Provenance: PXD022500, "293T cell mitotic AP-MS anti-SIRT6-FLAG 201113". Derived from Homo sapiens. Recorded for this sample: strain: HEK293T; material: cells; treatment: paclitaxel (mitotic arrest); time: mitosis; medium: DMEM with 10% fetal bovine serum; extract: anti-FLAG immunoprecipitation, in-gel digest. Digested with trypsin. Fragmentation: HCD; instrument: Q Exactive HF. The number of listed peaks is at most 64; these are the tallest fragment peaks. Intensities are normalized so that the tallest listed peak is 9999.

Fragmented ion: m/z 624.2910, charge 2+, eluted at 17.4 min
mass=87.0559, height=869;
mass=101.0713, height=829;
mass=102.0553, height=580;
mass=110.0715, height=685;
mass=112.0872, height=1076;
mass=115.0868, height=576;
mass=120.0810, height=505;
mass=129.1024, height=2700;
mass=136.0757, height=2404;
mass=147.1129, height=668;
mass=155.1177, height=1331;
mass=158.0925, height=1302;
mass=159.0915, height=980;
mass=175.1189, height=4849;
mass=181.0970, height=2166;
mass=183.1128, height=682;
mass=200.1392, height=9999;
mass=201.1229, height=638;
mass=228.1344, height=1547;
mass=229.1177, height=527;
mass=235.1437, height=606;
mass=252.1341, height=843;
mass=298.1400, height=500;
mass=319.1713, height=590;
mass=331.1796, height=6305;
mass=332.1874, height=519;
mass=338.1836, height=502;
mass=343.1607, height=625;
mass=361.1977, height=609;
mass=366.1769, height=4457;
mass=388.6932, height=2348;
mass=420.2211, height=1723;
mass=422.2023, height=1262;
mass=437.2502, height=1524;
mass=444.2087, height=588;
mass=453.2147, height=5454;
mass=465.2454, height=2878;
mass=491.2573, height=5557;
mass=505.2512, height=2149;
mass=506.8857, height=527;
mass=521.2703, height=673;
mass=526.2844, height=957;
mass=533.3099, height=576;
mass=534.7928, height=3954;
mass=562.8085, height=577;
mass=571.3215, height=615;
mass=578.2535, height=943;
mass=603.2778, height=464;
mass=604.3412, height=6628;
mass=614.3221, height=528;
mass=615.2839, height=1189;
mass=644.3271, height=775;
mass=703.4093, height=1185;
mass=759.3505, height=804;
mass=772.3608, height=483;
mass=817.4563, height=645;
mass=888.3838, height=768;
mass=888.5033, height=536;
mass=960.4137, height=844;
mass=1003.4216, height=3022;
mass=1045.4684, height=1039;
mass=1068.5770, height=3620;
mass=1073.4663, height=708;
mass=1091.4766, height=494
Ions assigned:
mz,ion
175.1189,y1
361.1977,y2
505.2512,y4
331.1796,y5++
388.6932,y6++
453.2147,y7++
228.1344,b2
343.1607,b3
1073.4663,b9
158.0925,y1-NH3
644.3271,y5-NH3
759.3505,y6-NH3
444.2087,y7-H2O++
1003.4216,y8-NH3
87.0559,a1
200.1392,a2
1045.4684,a9
615.2839,prec-H2O++
201.1229,internal-LD-CO
229.1177,internal-LD
102.0553,imm(E)
112.0872,imm(R-NH3)
159.0915,imm(W)
Plausible peptides:
1. [Carbamidomethyl]-GLDEDRGSWR	likely, 70%
2. something else	unlikely, 30%
Precursor neutral mass: 1246.567 Da